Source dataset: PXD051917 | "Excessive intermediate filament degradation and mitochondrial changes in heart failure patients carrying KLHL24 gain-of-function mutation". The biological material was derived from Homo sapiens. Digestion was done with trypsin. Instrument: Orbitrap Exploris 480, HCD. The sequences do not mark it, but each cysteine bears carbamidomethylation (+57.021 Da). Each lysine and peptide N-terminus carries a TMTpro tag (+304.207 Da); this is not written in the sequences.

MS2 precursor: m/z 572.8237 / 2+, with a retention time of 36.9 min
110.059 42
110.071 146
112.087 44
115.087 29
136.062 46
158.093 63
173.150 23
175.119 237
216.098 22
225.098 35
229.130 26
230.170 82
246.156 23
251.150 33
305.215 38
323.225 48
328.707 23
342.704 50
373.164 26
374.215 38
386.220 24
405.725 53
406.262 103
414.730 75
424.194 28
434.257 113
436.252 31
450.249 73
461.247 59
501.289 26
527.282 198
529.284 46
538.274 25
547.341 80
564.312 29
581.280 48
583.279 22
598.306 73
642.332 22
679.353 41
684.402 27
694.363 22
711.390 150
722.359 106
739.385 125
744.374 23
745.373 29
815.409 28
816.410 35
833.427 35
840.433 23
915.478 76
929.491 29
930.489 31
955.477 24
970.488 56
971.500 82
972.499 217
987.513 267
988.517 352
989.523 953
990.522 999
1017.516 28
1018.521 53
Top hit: ELHSGAAR
Conf.: 0.99
Modified residues: only the fixed ones; Mass error: +0.6 ppm; Backbone bonds with an ion: 7 of 7; Organism: Homo sapiens; Neutral mass: 1143.633 Da; Residues the ladder does not order: none
Peaks accounted for:
110.071,imm(H)
112.087,imm(R-NH3)
158.093,y(1)-NH3+
175.119,y(1)+
216.098,int SGA
229.130,y(2)-NH3+
246.156,y(2)+
305.215,cleaved tag
374.215,y(4)+
386.220,b(4)++
405.725,b(5)-H2O++
406.262,a(1)+
414.730,b(5)++
434.257,b(1)+
450.249,b(6)++
461.247,y(5)+
547.341,b(2)+
564.312,precursor-NH3++
581.280,y(6)-NH3+
598.306,y(6)+
684.402,b(3)+
694.363,y(7)-NH3+
711.390,y(7)+